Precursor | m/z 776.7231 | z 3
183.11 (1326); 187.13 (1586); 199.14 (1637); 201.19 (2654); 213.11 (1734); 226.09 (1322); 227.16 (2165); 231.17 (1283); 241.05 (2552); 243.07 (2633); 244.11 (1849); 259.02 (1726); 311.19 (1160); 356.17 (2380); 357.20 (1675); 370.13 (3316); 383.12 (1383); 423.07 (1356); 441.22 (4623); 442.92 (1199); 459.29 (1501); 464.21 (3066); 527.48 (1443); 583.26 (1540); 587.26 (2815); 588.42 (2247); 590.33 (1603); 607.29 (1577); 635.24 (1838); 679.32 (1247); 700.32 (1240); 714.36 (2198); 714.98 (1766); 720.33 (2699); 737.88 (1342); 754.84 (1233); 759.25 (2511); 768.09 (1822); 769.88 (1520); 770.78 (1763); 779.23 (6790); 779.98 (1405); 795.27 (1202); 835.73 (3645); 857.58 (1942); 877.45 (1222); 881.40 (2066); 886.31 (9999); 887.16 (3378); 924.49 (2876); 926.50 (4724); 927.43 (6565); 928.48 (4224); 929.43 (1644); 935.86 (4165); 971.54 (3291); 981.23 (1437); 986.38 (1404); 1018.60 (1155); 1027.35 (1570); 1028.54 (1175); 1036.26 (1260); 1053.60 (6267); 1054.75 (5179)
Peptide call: EEEAVTIEMNEPVHLTFALR, almost certain, 99%
Elemental formula: C102H162N26O34S
Calculated monoisotopic mass: 2327.1467 Da
Neutral mass: 2327.147 Da
Stretches of unproven order: E3-A4, M9-E11, P12-V13, T16-R20
Peak annotations: 886.31: y15^2, 779.23: y13^2, 1053.60: y9, 1054.75: y9 isotope, 441.22: b4-H2O, 935.86: y16^2, 835.73: y14^2, 370.13: b3-H2O, 720.33: y6, 241.05: b2-H2O, 714.36: y12^2, 857.58: y7, 259.02: b2, 590.33: y5-NH3, 607.29: y5, 459.29: b4, 527.48: y9^2, 231.17: a2

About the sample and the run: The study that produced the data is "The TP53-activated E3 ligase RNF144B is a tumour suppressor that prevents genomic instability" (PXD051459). The sample analysed here came from Mus musculus. Sample details: material: oncogene-expressing (E1A, HRas G12V) mouse embryonic fibroblasts; genotype: Rnf144b knockdown (shRNA); medium: DMEM with 10% FBS. Digestion protease: trypsin. Instrument: Orbitrap Eclipse (fragmentation by HCD). Low-resolution MS/MS; allow 0.5 m/z on fragment masses.